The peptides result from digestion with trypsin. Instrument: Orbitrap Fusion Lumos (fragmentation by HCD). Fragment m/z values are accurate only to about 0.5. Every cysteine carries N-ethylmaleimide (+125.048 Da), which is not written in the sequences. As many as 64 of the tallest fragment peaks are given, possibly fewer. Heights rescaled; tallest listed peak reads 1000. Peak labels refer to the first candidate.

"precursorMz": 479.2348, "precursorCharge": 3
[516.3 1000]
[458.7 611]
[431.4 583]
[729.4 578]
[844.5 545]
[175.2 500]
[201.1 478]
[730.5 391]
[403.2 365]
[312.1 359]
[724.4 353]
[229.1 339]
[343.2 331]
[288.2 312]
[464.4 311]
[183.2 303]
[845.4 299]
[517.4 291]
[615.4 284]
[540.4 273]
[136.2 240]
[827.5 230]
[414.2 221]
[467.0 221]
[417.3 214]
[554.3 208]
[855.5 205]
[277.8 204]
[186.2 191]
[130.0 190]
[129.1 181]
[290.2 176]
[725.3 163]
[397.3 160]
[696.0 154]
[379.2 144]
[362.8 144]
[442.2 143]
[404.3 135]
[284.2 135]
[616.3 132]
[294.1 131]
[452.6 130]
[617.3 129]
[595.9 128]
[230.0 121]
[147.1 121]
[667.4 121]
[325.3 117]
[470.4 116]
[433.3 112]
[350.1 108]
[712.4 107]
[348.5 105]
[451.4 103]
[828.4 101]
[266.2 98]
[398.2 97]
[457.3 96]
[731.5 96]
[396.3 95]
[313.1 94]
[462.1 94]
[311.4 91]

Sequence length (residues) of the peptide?
11 residues.

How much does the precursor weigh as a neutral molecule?
By the relation M = (m/z − 1.00728) × 3, M is 1434.683 Da.

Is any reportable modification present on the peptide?
None to report.

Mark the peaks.
175.2: y1, 288.2: y2, 417.3: y3, 554.3: y4, 277.8: y4++, 667.4: y5, 724.4: y6, 362.8: y6++, 431.4: y7++, 467.0: y8++, 540.4: y9++, 712.4: b5, 201.1: a1, 725.3: y6 iso1

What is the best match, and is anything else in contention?
#1 CQFAHGIHELR - 99%

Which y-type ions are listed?
y1, y2, y3, y4, y5, y6, y7, y8 and y9.

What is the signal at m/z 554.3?
Assignment for m/z 554.3: y4, i.e. the last 4 residues (HELR), charge 1+.

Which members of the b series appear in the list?
b5.

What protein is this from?
mRNA decay activator protein ZFP36L1 (ZFP36L1, Q07352, Homo sapiens), residues 135 to 145; number of other genes with the same peptide: 1.